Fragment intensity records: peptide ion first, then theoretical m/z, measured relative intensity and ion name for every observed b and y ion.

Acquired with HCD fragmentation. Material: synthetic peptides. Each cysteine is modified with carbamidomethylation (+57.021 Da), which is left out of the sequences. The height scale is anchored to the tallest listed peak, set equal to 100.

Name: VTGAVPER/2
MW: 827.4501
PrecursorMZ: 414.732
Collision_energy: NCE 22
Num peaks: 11
175.119 2 y1
201.123 50 b2
258.145 2 b3
329.182 14 b4
365.198 17 y7(2+)
401.214 35 y3
428.250 5 b5
500.283 13 y4
571.320 6 y5
628.341 100 y6
729.389 24 y7

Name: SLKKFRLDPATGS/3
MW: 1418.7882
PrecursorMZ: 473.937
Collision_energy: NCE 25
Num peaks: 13
106.050 42 y1
163.071 47 y2
201.123 8 b2
264.119 11 y3
432.209 4 y5
494.801 36 b8(2+)
543.327 5 b9(2+)
578.846 79 b10(2+)
610.343 3 y11(2+)
629.369 100 b11(2+)
657.880 80 b12(2+)
666.885 4 y12(2+)
988.594 5 b8

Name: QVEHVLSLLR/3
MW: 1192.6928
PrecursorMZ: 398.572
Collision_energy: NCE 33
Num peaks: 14
175.119 33 y1
201.147 1 y3(2+)
228.134 1 b2
288.203 30 y2
357.177 2 b3
401.287 22 y3
419.269 9 y7(2+)
483.790 2 y8(2+)
488.319 100 y4
494.236 5 b4
593.304 2 b5
601.403 63 y5
700.472 24 y6
837.531 3 y7

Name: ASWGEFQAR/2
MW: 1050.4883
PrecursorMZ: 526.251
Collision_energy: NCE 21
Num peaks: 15
159.076 8 b2
175.119 3 y1
246.156 5 y2
345.156 3 b3
374.215 6 y3
402.177 4 b4
447.217 100 y7(2+)
490.733 16 y8(2+)
521.283 20 y4
531.220 6 b5
650.326 13 y5
678.288 1 b6
707.347 58 y6
806.347 1 b7
893.426 16 y7

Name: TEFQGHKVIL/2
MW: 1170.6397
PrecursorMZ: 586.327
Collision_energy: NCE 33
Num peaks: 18
132.102 14 y1
231.098 100 b2
245.186 27 y2
378.166 10 b3
414.704 10 b7(2+)
464.238 31 b8(2+)
471.282 8 y8(2+)
472.349 10 y4
520.780 10 b9(2+)
535.803 3 y9(2+)
609.408 6 y5
666.430 17 y6
700.305 12 b6
794.488 4 y7
828.400 37 b7
927.468 32 b8
941.557 26 y8
1040.552 5 b9

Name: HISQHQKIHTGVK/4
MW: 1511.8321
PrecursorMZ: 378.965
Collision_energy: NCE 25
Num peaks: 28
147.113 65 y1
202.629 22 y4(2+)
246.181 8 y2
251.150 84 b2
271.158 22 y5(2+)
302.154 42 b5(2+)
303.203 27 y3
327.700 9 y6(2+)
338.182 20 b3
349.873 32 y9(3+)
366.183 47 b6(2+)
370.537 100 b9(3+)
391.748 22 y7(2+)
421.570 46 y11(3+)
423.227 64 b11(3+)
430.230 32 b7(2+)
455.777 8 y8(2+)
456.249 92 b12(3+)
459.265 69 y12(3+)
466.241 68 b4
486.772 12 b8(2+)
524.307 46 y9(2+)
541.309 46 y5
555.302 23 b9(2+)
603.300 22 b5
631.852 28 y11(2+)
634.336 8 b11(2+)
654.393 20 y6

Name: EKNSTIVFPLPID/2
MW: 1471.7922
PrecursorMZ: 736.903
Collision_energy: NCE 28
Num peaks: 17
247.129 3 y2
344.182 100 y3
457.266 4 y4
460.248 1 b8(2+)
508.774 3 b9(2+)
554.318 19 y5
560.267 2 b5
565.316 2 b10(2+)
613.843 7 b11(2+)
673.352 4 b6
701.387 26 y6
772.420 14 b7
800.455 3 y7
919.488 13 b8
1016.541 2 b9
1101.619 3 y10
1129.625 35 b10

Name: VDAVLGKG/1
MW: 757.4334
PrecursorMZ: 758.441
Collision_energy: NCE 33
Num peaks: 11
204.134 19 y2
215.103 18 b2
261.156 35 y3
286.140 100 b3
374.240 42 y4
385.208 44 b4
473.308 7 y5
498.292 8 b5
544.345 14 y6
555.314 3 b6
659.372 3 y7

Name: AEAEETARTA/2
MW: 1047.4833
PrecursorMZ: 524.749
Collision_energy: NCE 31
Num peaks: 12
191.103 3 y2
201.087 80 b2
272.124 13 b3
347.204 8 y3
401.167 4 b4
418.241 15 y4
519.289 40 y5
648.331 57 y6
777.374 45 y7
848.411 100 y8
959.443 4 b9
977.453 3 y9